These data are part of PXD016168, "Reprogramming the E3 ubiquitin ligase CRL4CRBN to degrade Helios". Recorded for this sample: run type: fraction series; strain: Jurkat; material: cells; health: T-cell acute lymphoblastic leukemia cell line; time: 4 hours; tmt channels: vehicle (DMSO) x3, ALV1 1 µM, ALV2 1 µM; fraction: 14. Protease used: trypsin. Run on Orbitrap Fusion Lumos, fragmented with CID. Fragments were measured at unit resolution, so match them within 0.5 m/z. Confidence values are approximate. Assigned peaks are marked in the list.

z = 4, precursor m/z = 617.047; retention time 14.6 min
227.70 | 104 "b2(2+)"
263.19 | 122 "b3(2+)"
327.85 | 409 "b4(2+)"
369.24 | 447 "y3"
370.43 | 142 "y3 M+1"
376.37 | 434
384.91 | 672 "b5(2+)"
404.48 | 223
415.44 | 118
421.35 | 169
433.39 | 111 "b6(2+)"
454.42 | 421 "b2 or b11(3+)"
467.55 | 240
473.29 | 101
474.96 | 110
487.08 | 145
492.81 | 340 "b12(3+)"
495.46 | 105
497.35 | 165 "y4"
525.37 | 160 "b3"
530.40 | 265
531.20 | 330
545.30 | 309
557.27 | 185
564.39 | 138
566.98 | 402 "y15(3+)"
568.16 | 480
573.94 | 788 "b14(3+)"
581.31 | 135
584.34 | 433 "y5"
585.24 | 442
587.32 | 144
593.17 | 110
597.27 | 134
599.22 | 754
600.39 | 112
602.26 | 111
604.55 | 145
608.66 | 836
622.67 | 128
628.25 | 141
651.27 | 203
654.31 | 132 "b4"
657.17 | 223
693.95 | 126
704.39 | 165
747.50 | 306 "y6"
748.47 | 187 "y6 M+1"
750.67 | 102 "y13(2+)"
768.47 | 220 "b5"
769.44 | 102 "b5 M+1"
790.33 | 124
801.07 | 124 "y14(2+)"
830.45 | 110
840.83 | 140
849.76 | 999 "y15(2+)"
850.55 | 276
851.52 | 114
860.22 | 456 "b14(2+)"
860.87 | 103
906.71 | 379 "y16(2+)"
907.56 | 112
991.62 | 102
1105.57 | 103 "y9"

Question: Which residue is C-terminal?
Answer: Arginine [R].

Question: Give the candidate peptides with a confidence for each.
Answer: {"(tmt)-SHAENPTASHVDNEYSQPPR": "99%"}

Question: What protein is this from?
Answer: T-cell surface glycoprotein CD5 (CD5, P06127), residues 439 to 458.

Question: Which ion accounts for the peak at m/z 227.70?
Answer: The ion b2(2+) gives the peak at m/z 227.70; it corresponds to the first 2 residues (SH), charge 2+.

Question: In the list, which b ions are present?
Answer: b2, b3, b4, b5, b6, b12 and b14.